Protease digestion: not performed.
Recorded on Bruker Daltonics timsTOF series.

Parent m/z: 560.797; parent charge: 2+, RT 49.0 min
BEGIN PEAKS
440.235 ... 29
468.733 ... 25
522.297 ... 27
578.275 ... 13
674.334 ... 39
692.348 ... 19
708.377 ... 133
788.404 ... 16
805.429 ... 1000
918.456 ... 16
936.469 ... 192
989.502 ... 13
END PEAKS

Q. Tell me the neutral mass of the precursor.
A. Applying (m/z − 1.00728) × 2 yields 1119.579 Da.

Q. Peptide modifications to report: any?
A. No, none.

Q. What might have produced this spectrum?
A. ALMPWRYAL
P(correct): 99%

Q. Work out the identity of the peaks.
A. 522.297 [y4]; 708.377 [y5]; 805.429 [y6]; 936.469 [y7]; 468.733 [y7^2]; 918.456 [b7]; 989.502 [b8]; 788.404 [y6-NH3]; 440.235 [internal-PWR]; 674.334 [internal-PWRYA]

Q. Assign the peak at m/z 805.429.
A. m/z 805.429 is assigned as y6, that is, the last 6 residues (PWRYAL), charge 1+.